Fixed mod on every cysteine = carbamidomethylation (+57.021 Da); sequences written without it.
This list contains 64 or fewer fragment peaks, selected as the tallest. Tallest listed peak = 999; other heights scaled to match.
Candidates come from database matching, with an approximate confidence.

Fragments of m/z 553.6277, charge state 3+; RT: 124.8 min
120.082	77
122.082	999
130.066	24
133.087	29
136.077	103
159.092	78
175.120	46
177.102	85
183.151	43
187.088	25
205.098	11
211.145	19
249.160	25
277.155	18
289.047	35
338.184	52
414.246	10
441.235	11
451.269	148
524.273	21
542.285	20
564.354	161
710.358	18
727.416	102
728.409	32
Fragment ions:
175.120,y1 +R
338.184,y2 +Y
451.269,y3 +L
564.354,y4 +I
727.416,y5 +Y
205.098,b2 +GF
187.088,b2-H2O
177.102,a2
183.151,int. PL-CO
211.145,int. PL
249.160,int. YI-CO
277.155,int. YI
441.235,int. PLTE
542.285,int. PLTET
120.082,immonium F
136.077,immonium Y
159.092,immonium W
Plausible peptides:
1) GFPLTETWYILYR: 0.99
Modified residues: none
Theoretical neutral mass: 1657.8504 Da
Intensity explained: 47%
Cleavages seen: 6 of 12
Protein match: Salivary lipocalin (IscW_ISCW003336, B7PAK0)
Precursor neutral mass: 1657.861 Da

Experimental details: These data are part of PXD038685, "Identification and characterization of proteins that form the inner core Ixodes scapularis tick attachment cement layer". The study's record names Ixodes scapularis and Oryctolagus cuniculus. Sample details: extract: urea protein extract, trypsin digest. The enzyme used for digestion was trypsin. Instrument for these spectra: Q Exactive HF.